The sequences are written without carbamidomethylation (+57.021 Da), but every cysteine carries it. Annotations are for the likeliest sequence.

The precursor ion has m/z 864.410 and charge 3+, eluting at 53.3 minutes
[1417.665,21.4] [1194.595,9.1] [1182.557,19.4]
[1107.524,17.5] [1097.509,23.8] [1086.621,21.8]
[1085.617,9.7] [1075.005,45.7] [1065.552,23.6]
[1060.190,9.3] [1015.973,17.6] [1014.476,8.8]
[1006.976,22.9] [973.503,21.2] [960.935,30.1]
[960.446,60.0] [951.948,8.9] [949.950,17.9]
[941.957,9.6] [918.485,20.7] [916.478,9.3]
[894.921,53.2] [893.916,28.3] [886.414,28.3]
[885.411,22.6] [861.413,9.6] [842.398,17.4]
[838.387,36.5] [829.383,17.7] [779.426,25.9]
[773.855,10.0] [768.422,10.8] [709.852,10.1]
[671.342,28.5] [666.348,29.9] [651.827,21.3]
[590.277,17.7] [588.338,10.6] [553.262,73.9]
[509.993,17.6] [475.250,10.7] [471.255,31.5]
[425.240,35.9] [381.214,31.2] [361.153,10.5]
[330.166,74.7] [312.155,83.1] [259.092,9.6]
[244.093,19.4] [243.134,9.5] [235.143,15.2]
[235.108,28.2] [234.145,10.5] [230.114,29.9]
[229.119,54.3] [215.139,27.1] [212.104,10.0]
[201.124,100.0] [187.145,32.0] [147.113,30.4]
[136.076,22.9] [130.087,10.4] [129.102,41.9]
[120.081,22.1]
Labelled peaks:
120.081: immonium F
129.102: y1-H2O
130.087: y1-NH3
147.113: y1
187.145: internal-IT-CO
201.124: a2
212.104: internal-TQ-H2O
215.139: internal-IT
229.119: b2
230.114: internal-TQ
234.145: y2
235.108: internal-FS
243.134: internal-LE
259.092: internal-EE
312.155: b3-H2O
330.166: b3
361.153: internal-TQM
381.214: y3
425.240: b4-H2O
553.262: y5
651.827: y12^2+
666.348: y6
773.855: y14^2+
779.426: y7
829.383: y15-H2O^2+
838.387: y15^2+
886.414: y16-NH3^2+
894.921: y16^2+
916.478: b8
960.446: y17^2+
973.503: y9
1015.973: y18-NH3^2+
1075.005: y19^2+
1097.509: b20-NH3^2+
1417.665: y13
Ranked matches: {"DITITQMLEEDSNQGHLIGDFSK": 0.90}
Molecular formula: C110H175N29O41S
Matched intensity: 70%
Backbone bonds with an ion: 16 of 22
Order not fixed by the main ion series: D1-I2, T5-Q6, S12-Q14, G15-H16, G19-D20

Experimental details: The sample was prepared from Homo sapiens. How were the ions fragmented? By HCD.